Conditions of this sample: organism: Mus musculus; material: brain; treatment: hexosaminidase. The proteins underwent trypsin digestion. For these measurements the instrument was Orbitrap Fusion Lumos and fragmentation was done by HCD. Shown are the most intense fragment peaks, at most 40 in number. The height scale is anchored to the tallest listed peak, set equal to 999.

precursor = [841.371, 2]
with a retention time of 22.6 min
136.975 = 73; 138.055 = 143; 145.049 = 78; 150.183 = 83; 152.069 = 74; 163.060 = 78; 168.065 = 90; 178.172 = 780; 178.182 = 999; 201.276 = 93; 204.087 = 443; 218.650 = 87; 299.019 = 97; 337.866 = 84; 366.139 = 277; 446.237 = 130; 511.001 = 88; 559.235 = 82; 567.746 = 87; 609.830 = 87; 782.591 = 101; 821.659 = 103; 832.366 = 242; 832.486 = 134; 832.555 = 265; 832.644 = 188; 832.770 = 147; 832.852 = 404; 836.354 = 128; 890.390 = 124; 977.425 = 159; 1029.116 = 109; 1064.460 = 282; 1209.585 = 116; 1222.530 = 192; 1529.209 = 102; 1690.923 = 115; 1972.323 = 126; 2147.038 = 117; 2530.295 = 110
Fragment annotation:
446.237 y4
890.390 y9
977.425 y10
1064.460 y11
1222.530 y13
832.366 precursor-H2O^2+
832.852 precursor-NH3^2+
Possible peptides:
#1 VSDSASASSGSDQGPSSR: 90%
Modified residues: none | Formula: C63H104N22O32 | Monoisotopic mass: 1680.7187 Da | Cleavages seen: 5 of 17 | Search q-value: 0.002 | Protein: Gamma-tubulin complex component 5 (Tubgcp5, Q8BKN5) | Species: Mus musculus